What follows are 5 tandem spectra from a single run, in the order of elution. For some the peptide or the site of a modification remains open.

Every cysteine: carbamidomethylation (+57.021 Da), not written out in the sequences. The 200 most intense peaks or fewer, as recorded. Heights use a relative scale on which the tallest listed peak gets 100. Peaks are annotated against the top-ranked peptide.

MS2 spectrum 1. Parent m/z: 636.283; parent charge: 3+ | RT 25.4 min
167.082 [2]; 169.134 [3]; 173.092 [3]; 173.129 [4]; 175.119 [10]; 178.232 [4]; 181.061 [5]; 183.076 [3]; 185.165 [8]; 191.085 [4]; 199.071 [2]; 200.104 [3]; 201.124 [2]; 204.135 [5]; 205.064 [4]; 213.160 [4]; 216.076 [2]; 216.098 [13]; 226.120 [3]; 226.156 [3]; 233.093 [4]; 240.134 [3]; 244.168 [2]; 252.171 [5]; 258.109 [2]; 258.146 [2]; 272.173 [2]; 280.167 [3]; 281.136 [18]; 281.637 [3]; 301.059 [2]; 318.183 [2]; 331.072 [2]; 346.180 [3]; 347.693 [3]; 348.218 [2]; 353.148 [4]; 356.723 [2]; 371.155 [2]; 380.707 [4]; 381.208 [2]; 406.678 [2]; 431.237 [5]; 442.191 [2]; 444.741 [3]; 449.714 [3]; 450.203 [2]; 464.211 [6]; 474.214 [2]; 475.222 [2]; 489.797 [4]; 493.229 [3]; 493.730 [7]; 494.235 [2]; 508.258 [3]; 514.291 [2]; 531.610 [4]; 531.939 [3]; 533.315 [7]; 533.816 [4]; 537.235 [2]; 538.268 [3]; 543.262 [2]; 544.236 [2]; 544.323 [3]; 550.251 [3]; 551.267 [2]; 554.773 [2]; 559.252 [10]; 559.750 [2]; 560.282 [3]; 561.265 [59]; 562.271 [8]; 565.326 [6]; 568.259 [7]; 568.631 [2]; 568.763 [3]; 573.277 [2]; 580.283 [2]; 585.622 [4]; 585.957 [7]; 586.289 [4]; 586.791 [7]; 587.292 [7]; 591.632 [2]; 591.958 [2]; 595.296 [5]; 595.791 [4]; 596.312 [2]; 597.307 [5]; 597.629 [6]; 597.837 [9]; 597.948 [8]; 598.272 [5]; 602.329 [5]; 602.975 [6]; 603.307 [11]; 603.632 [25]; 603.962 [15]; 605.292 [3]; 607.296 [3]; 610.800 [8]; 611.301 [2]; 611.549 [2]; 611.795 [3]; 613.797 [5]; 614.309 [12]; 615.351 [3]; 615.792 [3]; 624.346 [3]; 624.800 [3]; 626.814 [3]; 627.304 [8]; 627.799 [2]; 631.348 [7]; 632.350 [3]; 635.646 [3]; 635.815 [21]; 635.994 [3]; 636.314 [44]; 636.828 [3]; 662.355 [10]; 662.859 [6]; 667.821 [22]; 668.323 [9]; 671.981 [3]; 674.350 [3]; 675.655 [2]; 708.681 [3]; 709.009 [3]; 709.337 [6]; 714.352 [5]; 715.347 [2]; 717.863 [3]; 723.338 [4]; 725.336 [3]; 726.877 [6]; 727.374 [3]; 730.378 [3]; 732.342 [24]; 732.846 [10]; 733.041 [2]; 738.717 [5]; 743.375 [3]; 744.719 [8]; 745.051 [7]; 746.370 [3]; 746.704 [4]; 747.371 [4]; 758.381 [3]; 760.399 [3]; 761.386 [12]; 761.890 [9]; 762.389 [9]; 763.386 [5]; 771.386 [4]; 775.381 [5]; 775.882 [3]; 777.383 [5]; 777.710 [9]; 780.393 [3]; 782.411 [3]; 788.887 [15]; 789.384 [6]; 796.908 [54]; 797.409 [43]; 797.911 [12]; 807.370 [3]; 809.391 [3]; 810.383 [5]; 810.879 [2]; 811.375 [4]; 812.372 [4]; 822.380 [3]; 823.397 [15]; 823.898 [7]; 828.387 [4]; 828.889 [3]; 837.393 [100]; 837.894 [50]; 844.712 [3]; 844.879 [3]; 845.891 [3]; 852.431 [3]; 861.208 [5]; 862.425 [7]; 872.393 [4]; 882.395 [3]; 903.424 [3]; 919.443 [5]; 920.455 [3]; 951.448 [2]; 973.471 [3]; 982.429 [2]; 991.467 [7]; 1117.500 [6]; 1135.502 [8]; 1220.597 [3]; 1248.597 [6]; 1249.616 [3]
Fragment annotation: 175.12 y(1), 464.21 y(4), 561.27 y(5), 281.14 y(5)++, 674.35 y(6), 862.43 y(8), 1220.60 y(11), 610.80 y(11)++, 667.82 y(13)++, 732.34 y(14)++, 788.89 y(15)++, 872.39 y(16)++, 331.07 b(2), 544.24 y(5)-NH3, 723.34 y(14)-H2O++, 823.40 y(16)-H3PO4++, 233.09 b(2)-H3PO4, 346.18 b(3)-H3PO4, 475.22 b(4)-H3PO4, 474.21 b(9)-H3PO4++, 1135.50 b(11)-H3PO4, 568.26 b(11)-H3PO4++, 1248.60 b(12)-H3PO4, 624.80 b(12)-H3PO4++, 281.64 y(5)++ isotope, 562.27 y(5) isotope, 568.76 b(11)-H3PO4++ isotope, 611.30 y(11)++ isotope, 668.32 y(13)++ isotope, 732.85 y(14)++ isotope, 789.38 y(15)++ isotope, 823.90 y(16)-H3PO4++ isotope
First choice: YS[+79.9663]LEGGRSDSTIPSSDR
Est. probability: 0.99
Other possibilities: n/a
Modified residues: phosphorylation on S2
Bond coverage: 10 of 16
Order not fixed by the main ion series: R7-D9, S10-T11, S14-D16

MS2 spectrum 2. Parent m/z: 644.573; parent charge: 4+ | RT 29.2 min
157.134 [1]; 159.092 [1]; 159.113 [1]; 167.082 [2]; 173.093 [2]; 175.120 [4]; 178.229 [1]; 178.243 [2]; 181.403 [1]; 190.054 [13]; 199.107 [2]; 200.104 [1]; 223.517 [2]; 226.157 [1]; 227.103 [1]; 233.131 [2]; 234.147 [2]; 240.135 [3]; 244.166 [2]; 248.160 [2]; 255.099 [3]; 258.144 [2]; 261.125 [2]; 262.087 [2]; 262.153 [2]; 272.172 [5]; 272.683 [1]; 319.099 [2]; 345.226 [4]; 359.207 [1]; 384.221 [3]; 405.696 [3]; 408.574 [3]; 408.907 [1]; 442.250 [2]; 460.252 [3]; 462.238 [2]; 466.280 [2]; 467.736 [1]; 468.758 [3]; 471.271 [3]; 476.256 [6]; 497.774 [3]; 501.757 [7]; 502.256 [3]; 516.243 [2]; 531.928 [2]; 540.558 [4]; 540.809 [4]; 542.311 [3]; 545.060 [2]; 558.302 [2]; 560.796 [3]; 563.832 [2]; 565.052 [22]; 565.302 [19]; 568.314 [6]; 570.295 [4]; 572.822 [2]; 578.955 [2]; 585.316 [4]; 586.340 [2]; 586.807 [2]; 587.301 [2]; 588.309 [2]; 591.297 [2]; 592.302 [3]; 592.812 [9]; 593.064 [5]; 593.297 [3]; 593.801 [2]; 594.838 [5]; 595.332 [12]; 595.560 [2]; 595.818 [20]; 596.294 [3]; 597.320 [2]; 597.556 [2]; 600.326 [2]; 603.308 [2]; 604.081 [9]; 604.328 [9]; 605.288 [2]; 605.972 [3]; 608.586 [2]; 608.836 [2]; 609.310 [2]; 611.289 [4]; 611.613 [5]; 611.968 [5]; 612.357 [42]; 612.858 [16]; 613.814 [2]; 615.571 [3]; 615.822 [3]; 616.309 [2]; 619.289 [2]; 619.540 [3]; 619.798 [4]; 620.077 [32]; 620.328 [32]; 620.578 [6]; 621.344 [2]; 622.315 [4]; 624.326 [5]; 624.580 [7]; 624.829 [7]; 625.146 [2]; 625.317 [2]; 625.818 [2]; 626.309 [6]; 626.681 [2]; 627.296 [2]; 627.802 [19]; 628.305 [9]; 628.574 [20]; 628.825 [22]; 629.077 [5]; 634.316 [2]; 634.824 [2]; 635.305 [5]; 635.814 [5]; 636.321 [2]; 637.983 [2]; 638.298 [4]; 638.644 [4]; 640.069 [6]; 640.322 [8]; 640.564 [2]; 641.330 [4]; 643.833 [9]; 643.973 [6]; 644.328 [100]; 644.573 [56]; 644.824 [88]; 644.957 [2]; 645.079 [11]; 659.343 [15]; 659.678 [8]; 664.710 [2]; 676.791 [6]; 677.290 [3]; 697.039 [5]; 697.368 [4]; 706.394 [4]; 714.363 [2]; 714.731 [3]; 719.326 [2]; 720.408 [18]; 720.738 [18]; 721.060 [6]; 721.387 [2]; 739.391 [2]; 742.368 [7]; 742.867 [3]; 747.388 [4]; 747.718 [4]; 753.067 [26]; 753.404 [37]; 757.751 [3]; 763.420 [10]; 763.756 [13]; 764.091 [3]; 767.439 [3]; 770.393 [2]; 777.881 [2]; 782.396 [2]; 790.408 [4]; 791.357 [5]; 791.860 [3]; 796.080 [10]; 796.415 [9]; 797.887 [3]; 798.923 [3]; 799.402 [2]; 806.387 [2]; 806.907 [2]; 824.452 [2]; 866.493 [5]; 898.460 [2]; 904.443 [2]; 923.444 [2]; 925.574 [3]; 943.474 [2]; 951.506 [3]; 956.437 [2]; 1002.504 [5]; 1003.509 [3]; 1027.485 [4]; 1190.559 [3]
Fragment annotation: 175.12 y(1), 272.17 y(2), 466.28 y(4), 563.83 y(11)++, 612.36 y(12)++, 408.57 y(12)+++, 568.31 y(15)+++, 640.32 y(17)+++, 659.34 y(18)+++, 697.04 y(19)+++, 753.07 y(21)+++, 565.05 y(21)++++, 796.08 y(22)+++, 190.05 b(1), 319.10 b(2), 593.30 b(10)++, 676.79 b(11)++, 255.10 b(2)-CH4SO, 627.80 b(11)-H3PO4++, 620.08 parent-H3PO4++++, 628.57 parent-CH4SO++++, 640.07 parent-H2O++++, 644.57 parent++++, 240.14 LGS-H2O internal, 258.14 LGS internal, 408.91 y(12)+++ isotope, 565.30 y(21)++++ isotope, 593.80 b(10)++ isotope, 612.86 y(12)++ isotope, 620.33 parent-H3PO4++++ isotope, 620.58 parent-H3PO4++++ 2nd isotope, 628.31 b(11)-H3PO4++ isotope, 628.83 parent-CH4SO++++ isotope, 629.08 parent-CH4SO++++ 2nd isotope, 644.82 parent++++ isotope, 645.08 parent++++ 2nd isotope, 659.68 y(18)+++ isotope, 677.29 b(11)++ isotope, 697.37 y(19)+++ isotope, 753.40 y(21)+++ isotope, 796.42 y(22)+++ isotope
First choice: [+42.0106]-M[+15.9949]EPALGSERRS[+79.9663]PPGPGVPRPPPR
Est. probability: 0.85
Other possibilities: none of these 0.15
Modified residues: acetylation on the N-terminus, oxidation on M1 and phosphorylation on S11
Bond coverage: 12 of 22
Order not fixed by the main ion series: P3-A4, S7-E8, P13-R19

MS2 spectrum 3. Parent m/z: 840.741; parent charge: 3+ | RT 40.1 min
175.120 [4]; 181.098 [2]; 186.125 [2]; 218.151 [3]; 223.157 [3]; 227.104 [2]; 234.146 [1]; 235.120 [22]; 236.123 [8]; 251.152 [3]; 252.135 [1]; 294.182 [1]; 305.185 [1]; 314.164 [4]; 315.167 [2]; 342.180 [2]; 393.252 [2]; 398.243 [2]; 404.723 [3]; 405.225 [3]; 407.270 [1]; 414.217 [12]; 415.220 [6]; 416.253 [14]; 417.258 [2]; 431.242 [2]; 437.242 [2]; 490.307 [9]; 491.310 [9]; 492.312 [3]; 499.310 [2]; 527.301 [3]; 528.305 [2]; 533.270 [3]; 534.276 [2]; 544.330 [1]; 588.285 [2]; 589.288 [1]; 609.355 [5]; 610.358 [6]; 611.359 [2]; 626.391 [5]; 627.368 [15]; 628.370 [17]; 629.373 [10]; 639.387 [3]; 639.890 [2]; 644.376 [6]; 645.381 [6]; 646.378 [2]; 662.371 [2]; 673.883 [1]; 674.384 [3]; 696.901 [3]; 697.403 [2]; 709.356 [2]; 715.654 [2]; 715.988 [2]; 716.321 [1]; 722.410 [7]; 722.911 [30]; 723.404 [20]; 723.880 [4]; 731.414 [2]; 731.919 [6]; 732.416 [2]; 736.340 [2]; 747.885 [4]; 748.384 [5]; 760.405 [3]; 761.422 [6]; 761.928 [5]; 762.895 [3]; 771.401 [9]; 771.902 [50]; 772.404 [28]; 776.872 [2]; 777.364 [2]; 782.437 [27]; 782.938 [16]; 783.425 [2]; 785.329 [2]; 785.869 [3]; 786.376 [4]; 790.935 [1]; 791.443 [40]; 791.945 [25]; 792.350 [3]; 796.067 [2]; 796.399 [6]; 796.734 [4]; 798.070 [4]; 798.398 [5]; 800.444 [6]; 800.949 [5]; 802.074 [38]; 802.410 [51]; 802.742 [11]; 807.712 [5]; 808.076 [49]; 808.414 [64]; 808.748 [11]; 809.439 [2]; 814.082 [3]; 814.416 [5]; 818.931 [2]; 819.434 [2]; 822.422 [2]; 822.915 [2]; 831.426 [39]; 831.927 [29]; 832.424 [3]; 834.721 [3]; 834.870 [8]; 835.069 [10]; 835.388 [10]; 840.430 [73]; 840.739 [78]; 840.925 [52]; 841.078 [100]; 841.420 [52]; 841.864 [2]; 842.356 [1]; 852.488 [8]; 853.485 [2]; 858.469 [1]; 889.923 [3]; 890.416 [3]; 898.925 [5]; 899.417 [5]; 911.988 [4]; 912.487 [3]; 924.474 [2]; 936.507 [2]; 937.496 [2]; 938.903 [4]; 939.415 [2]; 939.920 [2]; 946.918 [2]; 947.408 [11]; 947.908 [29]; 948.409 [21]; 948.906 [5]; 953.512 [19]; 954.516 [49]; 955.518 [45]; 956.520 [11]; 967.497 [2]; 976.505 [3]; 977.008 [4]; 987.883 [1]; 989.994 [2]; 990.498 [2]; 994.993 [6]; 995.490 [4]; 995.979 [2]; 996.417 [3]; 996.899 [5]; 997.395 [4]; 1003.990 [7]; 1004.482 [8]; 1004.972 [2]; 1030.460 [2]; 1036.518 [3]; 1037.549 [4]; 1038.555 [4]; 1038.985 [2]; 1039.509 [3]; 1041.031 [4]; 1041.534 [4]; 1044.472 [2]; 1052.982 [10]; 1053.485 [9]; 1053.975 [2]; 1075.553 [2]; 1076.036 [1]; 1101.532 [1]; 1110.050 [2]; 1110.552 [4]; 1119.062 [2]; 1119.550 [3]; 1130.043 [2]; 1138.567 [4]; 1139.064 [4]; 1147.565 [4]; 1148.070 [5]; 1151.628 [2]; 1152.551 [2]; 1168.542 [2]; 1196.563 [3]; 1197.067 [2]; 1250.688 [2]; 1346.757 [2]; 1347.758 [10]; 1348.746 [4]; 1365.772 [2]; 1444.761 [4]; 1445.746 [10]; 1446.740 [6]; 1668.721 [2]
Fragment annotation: 218.15 y(2), 416.25 y(4), 626.39 y(6), 852.49 y(8), 639.39 y(12)++, 696.90 y(13)++, 761.42 y(14)++, 818.93 y(15)++, 911.99 y(17)++, 976.51 y(18)++, 1041.03 y(19)++, 1196.56 y(22)++, 186.13 b(2), 785.33 b(14)++, 1668.72 b(15), 834.87 b(15)++, 947.91 b(17)++, 1052.98 b(19)++, 398.24 y(4)-H2O, 305.19 y(6)-NH3++, 967.50 y(18)-H2O++, 1119.06 y(21)-H3PO4++, 1147.57 y(22)-H3PO4++, 342.18 b(4)-H3PO4, 736.34 b(14)-H3PO4++, 785.87 b(15)-H3PO4++, 898.93 b(17)-H3PO4++, 938.90 b(17)-H2O++, 1003.99 b(19)-H3PO4++, 1044.47 b(19)-NH3++, 1138.57 b(22)-H3PO4++, 808.08 parent-H3PO4+++, 835.07 parent-NH3+++, 840.74 parent+++, 437.24 PEPL internal, 417.26 y(4) isotope, 639.89 y(12)++ isotope, 697.40 y(13)++ isotope, 761.93 y(14)++ isotope, 786.38 b(15)-H3PO4++ isotope, 808.41 parent-H3PO4+++ isotope, 808.75 parent-H3PO4+++ 2nd isotope, 819.43 y(15)++ isotope, 841.08 parent+++ isotope, 853.49 y(8) isotope, 912.49 y(17)++ isotope, 948.41 b(17)++ isotope, 948.91 b(17)++ 2nd isotope, 977.01 y(18)++ isotope, 1004.48 b(19)-H3PO4++ isotope, 1041.53 y(19)++ isotope, 1053.49 b(19)++ isotope, 1139.06 b(22)-H3PO4++ isotope, 1148.07 y(22)-H3PO4++ isotope, 1197.07 y(22)++ isotope
First choice: KGSS[+79.9663]EESVDEDRGLVPEPLPTAK
Est. probability: 0.65
Other possibilities: KGS[+79.9663]SEESVDEDRGLVPEPLPTAK 0.35

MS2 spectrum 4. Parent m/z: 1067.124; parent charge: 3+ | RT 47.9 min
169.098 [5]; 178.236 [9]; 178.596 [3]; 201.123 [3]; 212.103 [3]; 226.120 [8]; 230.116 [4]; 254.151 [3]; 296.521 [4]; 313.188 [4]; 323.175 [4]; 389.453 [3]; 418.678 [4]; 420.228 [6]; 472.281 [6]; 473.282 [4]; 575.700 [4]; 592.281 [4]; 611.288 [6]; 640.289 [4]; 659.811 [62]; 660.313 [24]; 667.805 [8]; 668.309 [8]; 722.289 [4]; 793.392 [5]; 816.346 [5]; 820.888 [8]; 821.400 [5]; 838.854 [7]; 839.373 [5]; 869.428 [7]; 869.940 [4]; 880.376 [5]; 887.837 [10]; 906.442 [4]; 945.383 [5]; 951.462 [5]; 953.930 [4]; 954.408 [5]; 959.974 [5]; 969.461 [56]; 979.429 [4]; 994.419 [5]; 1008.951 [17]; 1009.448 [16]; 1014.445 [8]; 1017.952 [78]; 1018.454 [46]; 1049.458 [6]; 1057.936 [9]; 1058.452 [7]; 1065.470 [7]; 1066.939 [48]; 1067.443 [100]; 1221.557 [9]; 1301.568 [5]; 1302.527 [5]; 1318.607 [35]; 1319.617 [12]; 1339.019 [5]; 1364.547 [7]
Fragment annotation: 592.28 y(5), 906.44 y(8), 1221.56 y(11), 611.29 y(11)++, 1318.61 y(12), 659.81 y(12)++, 820.89 y(15)++, 869.43 y(16)++, 201.12 b(2), 1301.57 y(12)-NH3, 1302.53 y(24)-H2O++, 1364.55 b(13)-H3PO4, 323.18 PPQ internal, 420.23 PPPQ internal, 660.31 y(12)++ isotope, 1319.62 y(12) isotope
First choice: SLTEM[+15.9949]SSDFGHSS[+79.9663]PPPQPPSMNSLSSENR
Est. probability: 0.20
Other possibilities: SLTEM[+15.9949]S[+79.9663]SDFGHSSPPPQPPSMNSLSSENR 0.10; S[+79.9663]LTEM[+15.9949]SSDFGHSSPPPQPPSMNSLSSENR 0.10; SLTEM[+15.9949]SS[+79.9663]DFGHSSPPPQPPSMNSLSSENR 0.05; none of these 0.55

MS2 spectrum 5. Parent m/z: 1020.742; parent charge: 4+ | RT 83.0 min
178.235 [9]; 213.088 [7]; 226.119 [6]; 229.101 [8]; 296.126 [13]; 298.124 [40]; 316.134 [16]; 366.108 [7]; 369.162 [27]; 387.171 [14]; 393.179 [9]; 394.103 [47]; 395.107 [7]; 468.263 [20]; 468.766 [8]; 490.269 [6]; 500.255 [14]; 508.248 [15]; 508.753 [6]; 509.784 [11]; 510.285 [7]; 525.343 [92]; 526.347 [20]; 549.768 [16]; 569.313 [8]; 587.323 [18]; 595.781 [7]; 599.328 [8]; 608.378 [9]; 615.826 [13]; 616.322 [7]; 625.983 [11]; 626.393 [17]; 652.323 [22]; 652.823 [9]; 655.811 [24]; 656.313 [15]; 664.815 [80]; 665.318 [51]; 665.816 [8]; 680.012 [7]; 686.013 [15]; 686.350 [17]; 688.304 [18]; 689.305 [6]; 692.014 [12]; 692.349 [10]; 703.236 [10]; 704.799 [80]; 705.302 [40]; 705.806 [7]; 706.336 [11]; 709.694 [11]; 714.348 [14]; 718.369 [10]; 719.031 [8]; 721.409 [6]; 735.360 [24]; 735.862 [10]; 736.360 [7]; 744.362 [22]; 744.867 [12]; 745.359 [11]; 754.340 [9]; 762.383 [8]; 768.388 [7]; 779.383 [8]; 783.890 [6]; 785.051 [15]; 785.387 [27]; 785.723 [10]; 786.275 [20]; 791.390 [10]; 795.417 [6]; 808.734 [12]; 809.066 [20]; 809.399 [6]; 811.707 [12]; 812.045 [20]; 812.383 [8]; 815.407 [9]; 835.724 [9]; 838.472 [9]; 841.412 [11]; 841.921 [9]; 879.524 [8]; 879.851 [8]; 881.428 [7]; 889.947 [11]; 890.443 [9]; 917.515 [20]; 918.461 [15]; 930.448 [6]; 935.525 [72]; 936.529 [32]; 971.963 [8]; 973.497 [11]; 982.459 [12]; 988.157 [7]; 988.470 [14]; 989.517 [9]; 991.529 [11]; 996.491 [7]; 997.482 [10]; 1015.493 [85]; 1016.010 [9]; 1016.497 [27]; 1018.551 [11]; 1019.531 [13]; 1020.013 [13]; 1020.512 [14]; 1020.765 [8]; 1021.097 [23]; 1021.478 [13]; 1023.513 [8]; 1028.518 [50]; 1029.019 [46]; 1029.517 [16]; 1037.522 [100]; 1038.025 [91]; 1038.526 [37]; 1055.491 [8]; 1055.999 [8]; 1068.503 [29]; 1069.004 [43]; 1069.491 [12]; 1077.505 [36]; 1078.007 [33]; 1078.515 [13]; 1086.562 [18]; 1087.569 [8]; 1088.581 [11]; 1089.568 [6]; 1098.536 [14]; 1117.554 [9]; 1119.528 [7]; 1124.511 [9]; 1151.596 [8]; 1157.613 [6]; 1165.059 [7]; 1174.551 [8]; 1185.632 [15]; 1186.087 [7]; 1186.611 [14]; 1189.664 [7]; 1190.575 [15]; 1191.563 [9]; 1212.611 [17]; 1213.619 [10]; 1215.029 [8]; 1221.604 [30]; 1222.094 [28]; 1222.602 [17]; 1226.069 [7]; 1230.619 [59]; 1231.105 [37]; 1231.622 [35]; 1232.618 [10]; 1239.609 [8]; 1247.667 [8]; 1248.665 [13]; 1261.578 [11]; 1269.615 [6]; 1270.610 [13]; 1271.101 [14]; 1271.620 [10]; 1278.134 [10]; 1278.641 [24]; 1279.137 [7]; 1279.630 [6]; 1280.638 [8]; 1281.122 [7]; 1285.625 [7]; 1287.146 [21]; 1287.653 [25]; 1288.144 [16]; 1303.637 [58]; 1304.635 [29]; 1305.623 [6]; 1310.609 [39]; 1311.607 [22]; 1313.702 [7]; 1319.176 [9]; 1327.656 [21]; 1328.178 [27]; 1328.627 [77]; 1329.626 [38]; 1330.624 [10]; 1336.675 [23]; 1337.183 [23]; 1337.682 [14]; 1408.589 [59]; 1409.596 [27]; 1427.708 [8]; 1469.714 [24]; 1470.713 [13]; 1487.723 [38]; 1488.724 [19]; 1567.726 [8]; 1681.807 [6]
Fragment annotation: 525.34 y(5), 1015.49 y(9), 508.25 y(9)++, 1408.59 y(12), 704.80 y(12)++, 754.34 y(13)++, 721.41 b(6), 1303.64 b(12), 652.32 b(12)++, 1487.72 b(14), 744.36 b(14)++, 841.41 b(16)++, 889.95 b(17)++, 1037.52 b(20)++, 1287.15 b(25)++, 1336.68 b(26)++, 608.38 y(6)-H3PO4, 917.52 y(9)-H3PO4, 997.48 y(9)-H2O, 1098.54 y(10)-H3PO4, 549.77 y(10)-H3PO4++, 1310.61 y(12)-H3PO4, 655.81 y(12)-H3PO4++, 1285.63 b(12)-H2O, 1469.71 b(14)-H2O, 735.36 b(14)-H2O++, 783.89 b(15)-H2O++, 881.43 b(17)-NH3++, 1028.52 b(20)-H2O++, 1186.09 b(23)-H2O++, 1221.60 b(24)-H2O++, 1278.13 b(25)-H2O++, 1278.64 b(25)-NH3++, 1328.18 b(26)-NH3++, 213.09 DP internal, 226.12 PQ internal, 229.10 PM internal, 298.12 PMS-H2O internal, 316.13 PMS internal, 387.17 PMSA internal, 394.10 PDT[+79.9663] internal, 490.27 PPPPT internal, 500.26 PMSAL internal, 587.32 PPPPPT internal, 599.33 PMSALV internal, 703.24 PDT[+79.9663]PPD internal, 395.11 PDT[+79.9663] internal isotope, 508.75 y(9)++ isotope, 526.35 y(5) isotope, 652.82 b(12)++ isotope, 656.31 y(12)-H3PO4++ isotope, 705.30 y(12)++ isotope, 705.81 y(12)++ 2nd isotope, 735.86 b(14)-H2O++ isotope, 736.36 b(14)-H2O++ 2nd isotope, 744.87 b(14)++ isotope, 841.92 b(16)++ isotope, 890.44 b(17)++ isotope, 1016.50 y(9) isotope, 1029.02 b(20)-H2O++ isotope, 1029.52 b(20)-H2O++ 2nd isotope, 1038.03 b(20)++ isotope, 1038.53 b(20)++ 2nd isotope, 1279.14 b(25)-NH3++ isotope, 1279.63 b(25)-NH3++ 2nd isotope, 1287.65 b(25)++ isotope, 1288.14 b(25)++ 2nd isotope, 1304.64 b(12) isotope, 1311.61 y(12)-H3PO4 isotope, 1337.18 b(26)++ isotope, 1337.68 b(26)++ 2nd isotope, 1409.60 y(12) isotope, 1470.71 b(14)-H2O isotope, 1488.72 b(14) isotope
First choice: IPQEPRPSPEGDPSPPPPPTPMSALVPDT[+79.9663]PPDT[+79.9663]PPALK
Est. probability: 0.75
Other possibilities: IPQEPRPSPEGDPSPPPPPT[+79.9663]PMSALVPDT[+79.9663]PPDTPPALK 0.05; none of these 0.20

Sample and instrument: Species of origin: Mus musculus. Conditions of this sample: strain: C57; material: sensorimotor cortex homogenate; treatment: alpha-synuclein preformed fibrils; time: 3 months post-injection; extract: phosphopeptide enrichment (PolyMAC). Digested with trypsin. These are HCD spectra acquired on Orbitrap Fusion Lumos.